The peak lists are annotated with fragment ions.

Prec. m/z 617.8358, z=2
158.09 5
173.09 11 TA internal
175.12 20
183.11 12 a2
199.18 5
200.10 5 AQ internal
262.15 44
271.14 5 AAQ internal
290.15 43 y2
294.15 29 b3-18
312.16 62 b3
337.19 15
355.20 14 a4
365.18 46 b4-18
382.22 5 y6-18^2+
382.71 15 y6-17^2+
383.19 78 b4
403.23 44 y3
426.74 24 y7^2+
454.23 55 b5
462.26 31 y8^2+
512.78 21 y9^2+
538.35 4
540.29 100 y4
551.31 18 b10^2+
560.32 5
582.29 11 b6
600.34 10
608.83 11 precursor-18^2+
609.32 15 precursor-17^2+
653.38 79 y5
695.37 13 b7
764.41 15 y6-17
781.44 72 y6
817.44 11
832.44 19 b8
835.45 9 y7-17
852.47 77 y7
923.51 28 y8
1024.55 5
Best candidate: [-17.0265]-QVTAAQLHLRD (0.99)
Mods: cyclisation to pyroglutamate on the N-terminus | Theoretical neutral mass: 1233.6466 Da | Precursor error: +8.5 ppm | Share of listed intensity explained: 89% | Backbone bonds with an ion: 9 of 10 | Protein match: Large ribosomal subunit protein uL13m (MRPL13, Q9BYD1) | Species: Homo sapiens

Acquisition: The sample was sourced from Homo sapiens. Precursor fragmentation: HCD.